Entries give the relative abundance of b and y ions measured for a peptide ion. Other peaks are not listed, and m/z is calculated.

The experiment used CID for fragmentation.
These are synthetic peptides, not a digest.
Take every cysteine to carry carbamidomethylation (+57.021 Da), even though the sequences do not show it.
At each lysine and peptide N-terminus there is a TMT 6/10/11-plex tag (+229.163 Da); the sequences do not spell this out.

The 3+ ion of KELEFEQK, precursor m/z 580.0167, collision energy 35
294.218 2 b1^2
317.192 5 y3^2
358.739 70 b2^2
376.276 73 y1
415.281 43 b3^2
455.248 5 y5^2
479.802 100 b4^2
504.334 52 y2
511.790 5 y6^2
553.337 64 b5^2
587.428 16 b1
617.858 91 b6^2
633.377 39 y3
681.887 36 b7^2
716.471 2 b2
780.445 50 y4
829.555 7 b3
909.488 20 y5
1022.572 20 y6
1105.666 4 b5

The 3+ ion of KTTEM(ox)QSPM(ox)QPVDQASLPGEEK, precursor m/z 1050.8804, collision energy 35
376.276 4 y1
459.787 2 b4^2
505.318 5 y2
587.428 3 b1
597.334 1 b6^2
634.361 2 y3
640.850 6 b7^2
691.382 3 y4
749.901 6 y12^2
762.894 10 b9^2
788.435 100 y5
789.523 34 b3
813.930 3 y13^2
826.923 15 b10^2
875.449 1 b11^2
901.519 11 y6
918.566 6 b4
924.984 17 b12^2
935.975 19 y15^2
979.491 4 y16^2
982.497 20 b13^2
988.551 21 y7
1059.588 10 y8
1065.601 2 b5
1082.045 20 b15^2
1117.038 11 y18^2
1125.561 13 b16^2
1182.103 52 b17^2
1187.647 16 y9
1193.660 6 b6
1280.692 19 b7
1282.607 3 y21^2
1302.674 13 y10
1323.661 4 b20^2
1388.183 4 b21^2
1401.742 1 y11
1498.795 25 y12
1524.780 3 b9
1652.839 8 b10
1870.942 2 y15

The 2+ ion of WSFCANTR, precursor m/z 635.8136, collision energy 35
231.127 5 y4^2
276.167 6 y2
311.142 3 y5^2
390.210 5 y3
416.250 49 b1
428.193 2 y7^2
461.247 11 y4
503.282 26 b2
621.277 34 y5
650.350 18 b3
768.346 23 y6
810.381 35 b4
855.378 100 y7
881.418 37 b5
995.461 34 b6
1096.508 22 b7

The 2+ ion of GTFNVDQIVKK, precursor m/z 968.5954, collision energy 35
376.276 11 y1
388.239 5 b2
535.308 5 b3
537.376 20 y5^2
594.889 2 y6^2
644.424 2 y7^2
649.351 20 b4
701.445 2 y8^2
733.534 32 y2
748.419 14 b5
774.979 6 y9^2
780.961 26 b10^2
825.503 5 y10^2
832.602 25 y3
863.446 100 b6
945.686 18 y4
991.505 15 b7
1073.745 72 y5
1104.589 19 b8
1188.772 28 y6
1203.657 20 b9
1287.840 8 y7
1401.883 9 y8
1548.951 4 y9
1560.915 13 b10
1649.999 2 y10

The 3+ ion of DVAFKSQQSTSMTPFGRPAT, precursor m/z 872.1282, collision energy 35
288.155 4 y3
345.197 63 b1
444.257 22 y4
501.278 19 y5
510.318 22 b5^2
515.303 19 b3
553.834 15 b6^2
617.863 56 b7^2
626.803 22 y12^2
648.346 7 y6
662.371 15 b4
681.893 63 b8^2
690.832 11 y13^2
725.409 48 b9^2
745.399 100 y7
754.862 44 y14^2
798.378 96 y15^2
819.449 52 b11^2
846.447 63 y8
884.969 30 b12^2
935.493 93 b13^2
977.487 44 y9
984.019 7 b14^2
1019.629 19 b5
1050.541 37 y17^2
1057.553 44 b15^2
1064.519 37 y10
1086.064 85 b16^2
1106.661 7 b6
1135.594 70 y19^2
1164.115 7 b17^2
1165.567 19 y11
1212.641 7 b18^2
1234.720 7 b7
1252.599 33 y12
1362.778 4 b8
1380.658 15 y13
1595.748 15 y15

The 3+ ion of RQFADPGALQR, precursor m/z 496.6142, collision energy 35
321.190 1 y6^2
366.721 1 b4^2
424.235 100 b5^2
536.790 2 b8^2
593.333 2 b9^2
641.373 39 y6
657.362 2 b10^2
847.462 1 b5

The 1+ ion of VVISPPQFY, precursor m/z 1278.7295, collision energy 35
428.307 19 b2
541.391 38 b3
554.261 6 y4
628.423 65 b4
651.314 100 y5
725.476 3 b5
738.346 11 y6
851.430 1 y7
950.587 22 b7
1097.656 47 b8

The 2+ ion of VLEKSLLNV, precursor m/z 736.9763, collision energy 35
329.239 8 b1
442.323 4 b2
464.815 8 b4^2
508.331 14 b5^2
564.873 48 b6^2
571.365 9 b3
572.861 2 y8^2
621.415 73 b7^2
678.437 100 b8^2
902.587 9 y6
928.623 2 b4
1015.655 3 b5
1031.630 6 y7
1128.739 3 b6
1144.714 12 y8
1241.823 2 b7

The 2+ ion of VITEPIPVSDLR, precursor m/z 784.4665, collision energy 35
288.203 69 y2
329.239 29 b1
442.323 27 b2
490.262 2 y4
543.370 15 b3
672.413 65 b4
686.383 16 y6
769.466 6 b5
799.467 2 y7
882.550 43 b6
896.520 74 y8
1025.563 11 y9
1078.671 8 b8
1126.610 43 y10
1165.703 3 b9
1239.694 45 y11
1280.730 100 b10
1393.814 6 b11

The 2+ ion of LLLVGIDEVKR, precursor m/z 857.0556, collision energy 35
343.254 35 b1
456.338 57 b2
523.314 4 y7^2
532.377 6 y2
569.422 88 b3
572.848 3 y8^2
629.390 4 y9^2
631.445 27 y3
668.491 61 b4
685.932 8 y10^2
725.512 27 b5
760.488 100 y4
770.000 20 b10^2
838.596 24 b6
875.515 18 y5
953.623 88 b7
988.599 15 y6
1045.620 95 y7
1082.666 19 b8
1144.689 69 y8
1181.734 6 b9
1257.773 46 y9
1370.857 38 y10
1538.992 22 b10

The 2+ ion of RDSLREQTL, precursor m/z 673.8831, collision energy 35
233.150 2 y2
323.680 1 y5^2
361.208 2 y3
386.271 33 b1
429.261 36 b5^2
481.251 1 y8^2
490.251 2 y4
493.783 40 b6^2
501.298 55 b2
557.812 29 b7^2
588.330 20 b3
608.336 78 b8^2
646.352 7 y5
701.414 3 b4
759.436 8 y6
846.468 100 y7
857.515 6 b5
961.495 56 y8
986.558 1 b6

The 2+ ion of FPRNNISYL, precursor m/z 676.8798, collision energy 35
295.165 11 y2
372.721 5 b4^2
377.239 32 b1
429.743 27 b5^2
474.291 2 b2
486.285 21 b6^2
495.281 5 y4
529.801 65 b7^2
611.333 100 b8^2
630.393 8 b3
744.435 5 b4
858.478 5 b5
971.562 16 b6
976.521 97 y8
1058.594 25 b7
1221.658 5 b8

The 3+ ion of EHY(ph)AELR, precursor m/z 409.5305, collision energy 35
175.119 14 y1
248.639 35 b2^2
288.203 62 y2
359.213 30 b1
366.160 3 y5^2
370.154 73 b3^2
417.246 18 y3
434.689 9 y6^2
470.194 100 b5^2
488.283 53 y4
496.272 57 b2
526.736 13 b6^2
731.312 36 y5
739.301 1 b3

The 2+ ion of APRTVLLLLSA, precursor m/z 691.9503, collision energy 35
290.171 1 y3
301.207 6 b1
434.284 2 b6^2
490.826 13 b7^2
516.339 1 y5
547.368 62 b8^2
554.361 2 b3
603.910 100 b9^2
629.423 2 y6
647.426 54 b10^2
655.409 7 b4
754.477 1 b5
867.561 3 b6
980.645 9 b7
1082.693 6 y10
1093.729 12 b8
1206.814 4 b9